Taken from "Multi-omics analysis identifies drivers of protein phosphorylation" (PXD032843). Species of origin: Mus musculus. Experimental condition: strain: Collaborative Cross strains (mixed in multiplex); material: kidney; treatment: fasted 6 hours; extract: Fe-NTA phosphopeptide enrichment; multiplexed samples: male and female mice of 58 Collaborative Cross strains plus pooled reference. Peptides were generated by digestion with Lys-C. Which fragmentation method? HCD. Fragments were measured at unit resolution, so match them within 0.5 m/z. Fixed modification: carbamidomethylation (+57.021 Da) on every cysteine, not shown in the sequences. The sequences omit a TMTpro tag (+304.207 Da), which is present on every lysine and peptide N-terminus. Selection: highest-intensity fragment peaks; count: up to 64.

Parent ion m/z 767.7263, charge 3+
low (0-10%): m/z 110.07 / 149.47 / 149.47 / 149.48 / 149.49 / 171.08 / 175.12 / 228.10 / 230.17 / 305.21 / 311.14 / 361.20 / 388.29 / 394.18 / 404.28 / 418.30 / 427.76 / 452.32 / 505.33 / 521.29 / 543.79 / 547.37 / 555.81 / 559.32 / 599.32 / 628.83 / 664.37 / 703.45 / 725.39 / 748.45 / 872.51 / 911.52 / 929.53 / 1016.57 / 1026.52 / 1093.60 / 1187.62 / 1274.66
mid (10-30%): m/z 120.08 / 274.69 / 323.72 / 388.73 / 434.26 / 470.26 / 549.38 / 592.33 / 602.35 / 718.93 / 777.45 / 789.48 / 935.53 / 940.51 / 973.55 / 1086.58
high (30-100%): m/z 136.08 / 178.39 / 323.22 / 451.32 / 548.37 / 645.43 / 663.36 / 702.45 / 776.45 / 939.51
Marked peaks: [(451.32, "y1"), (548.37, "y2"), (274.69, "y2++"), (645.43, "y3"), (323.22, "y3++"), (702.45, "y4"), (789.48, "y5"), (434.26, "b1"), (521.29, "b2"), (592.33, "b3"), (663.36, "b4"), (776.45, "b5"), (388.73, "b5++"), (939.51, "b6"), (470.26, "b6++"), (1086.58, "b7"), (1187.62, "b8"), (1274.66, "b9"), (872.51, "y6-H3PO4"), (929.53, "y7-H3PO4"), (1016.57, "y8-H3PO4"), (559.32, "y9-H3PO4++"), (599.32, "y9-H2O++"), (628.83, "b9-H2O++"), (911.52, "a6"), (120.08, "imm F"), (136.08, "imm Y"), (452.32, "y1 isotope"), (549.38, "y2 isotope"), (664.37, "b4 isotope"), (703.45, "y4 isotope"), (777.45, "b5 isotope"), (940.51, "b6 isotope")]
Ranking:
- ESAAIYFTSGT[+79.9663]SGPPK: 0.90
Chemical formula: C88[13C]14H160N19[15N]4O34P | Error: -0.7 ppm | Bonds covered: 14 of 15 | Residues the ladder does not order: G10-T11